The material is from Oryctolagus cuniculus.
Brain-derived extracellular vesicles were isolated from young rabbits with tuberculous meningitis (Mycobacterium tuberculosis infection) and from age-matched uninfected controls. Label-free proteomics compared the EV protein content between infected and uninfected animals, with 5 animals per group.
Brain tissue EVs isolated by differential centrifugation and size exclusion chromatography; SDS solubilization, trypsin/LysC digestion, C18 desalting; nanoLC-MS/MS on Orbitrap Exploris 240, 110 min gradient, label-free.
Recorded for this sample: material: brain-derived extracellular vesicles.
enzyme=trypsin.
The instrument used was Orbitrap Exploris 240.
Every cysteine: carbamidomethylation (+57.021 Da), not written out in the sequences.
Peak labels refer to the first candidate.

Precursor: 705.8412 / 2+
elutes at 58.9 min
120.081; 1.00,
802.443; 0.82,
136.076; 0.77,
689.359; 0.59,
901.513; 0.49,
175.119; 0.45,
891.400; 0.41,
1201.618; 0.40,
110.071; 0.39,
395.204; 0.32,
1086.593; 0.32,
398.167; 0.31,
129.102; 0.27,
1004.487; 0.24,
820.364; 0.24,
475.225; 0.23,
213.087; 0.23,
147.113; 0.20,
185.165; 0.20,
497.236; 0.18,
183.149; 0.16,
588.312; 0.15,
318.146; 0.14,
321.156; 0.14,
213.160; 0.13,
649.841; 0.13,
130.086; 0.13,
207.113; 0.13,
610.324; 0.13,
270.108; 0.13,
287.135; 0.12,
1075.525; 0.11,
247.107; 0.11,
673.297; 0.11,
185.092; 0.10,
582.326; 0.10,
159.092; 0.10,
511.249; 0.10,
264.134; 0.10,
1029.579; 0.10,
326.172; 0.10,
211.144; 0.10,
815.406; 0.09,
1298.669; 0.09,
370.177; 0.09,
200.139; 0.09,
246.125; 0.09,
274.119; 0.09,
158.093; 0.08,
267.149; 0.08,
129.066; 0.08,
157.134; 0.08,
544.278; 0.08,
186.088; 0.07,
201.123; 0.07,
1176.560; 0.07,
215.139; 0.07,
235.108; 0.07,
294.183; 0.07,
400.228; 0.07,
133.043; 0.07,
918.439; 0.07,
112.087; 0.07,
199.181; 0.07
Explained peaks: y1+ at 175.12, y3+ at 395.20, y5+ at 673.30, y6+ at 820.36, y7+ at 891.40, y8+ at 1004.49, y9+ at 1075.53, b2+ at 235.11, y1-NH3+ at 158.09, y2-NH3+ at 321.16, b3-H2O+ at 318.15, a2+ at 207.11, imm(R-NH3) at 112.09, imm(F) at 120.08, imm(Y) at 136.08
Rank 1: FSTALAFYDGYR - firm
Calculated mass: 1409.6616 Da
Error: +4.4 ppm
Explained intensity: 35%
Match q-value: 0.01
Protein: 6-phosphogluconate dehydrogenase, decarboxylating (PGD, G1T7Z0)
Location: 423-434
Species: Oryctolagus cuniculus
Neutral mass: 1409.668 Da
Specificity: one end was not made by the enzyme
Residues whose order the peaks leave open: F1-S2, Y8-D9, G10-Y11